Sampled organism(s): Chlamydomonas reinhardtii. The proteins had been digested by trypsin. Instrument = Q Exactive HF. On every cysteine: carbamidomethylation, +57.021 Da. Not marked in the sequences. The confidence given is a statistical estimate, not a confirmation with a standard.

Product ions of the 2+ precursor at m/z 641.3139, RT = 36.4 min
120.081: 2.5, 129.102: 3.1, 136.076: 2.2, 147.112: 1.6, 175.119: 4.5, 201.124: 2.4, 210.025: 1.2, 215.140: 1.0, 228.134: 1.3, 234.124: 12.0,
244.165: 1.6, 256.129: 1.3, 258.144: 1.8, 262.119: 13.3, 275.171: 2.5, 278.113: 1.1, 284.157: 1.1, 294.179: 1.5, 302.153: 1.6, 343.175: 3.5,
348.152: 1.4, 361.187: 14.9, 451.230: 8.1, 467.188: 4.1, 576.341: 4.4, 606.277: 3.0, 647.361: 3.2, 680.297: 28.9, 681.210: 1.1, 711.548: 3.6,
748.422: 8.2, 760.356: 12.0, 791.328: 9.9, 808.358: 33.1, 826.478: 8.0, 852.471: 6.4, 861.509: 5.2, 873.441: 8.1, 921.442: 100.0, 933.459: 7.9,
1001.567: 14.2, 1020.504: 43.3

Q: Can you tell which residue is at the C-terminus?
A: Arginine [R].

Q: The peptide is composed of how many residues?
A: It contains 11 residues.

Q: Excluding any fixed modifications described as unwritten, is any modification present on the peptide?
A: Nope.

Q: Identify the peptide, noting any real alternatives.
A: NFVIQGGDFER
Estimated probability: 99%
Next best: none in contention

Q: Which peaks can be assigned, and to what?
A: [(120.081, "Imm-F"), (175.119, "y1"), (234.124, "a2"), (262.119, "b2"), (343.175, "b3-H2O"), (361.187, "b3"), (451.230, "y3"), (680.297, "y6"), (791.328, "y7-NH3"), (808.358, "y7"), (921.442, "y8"), (1020.504, "y9")]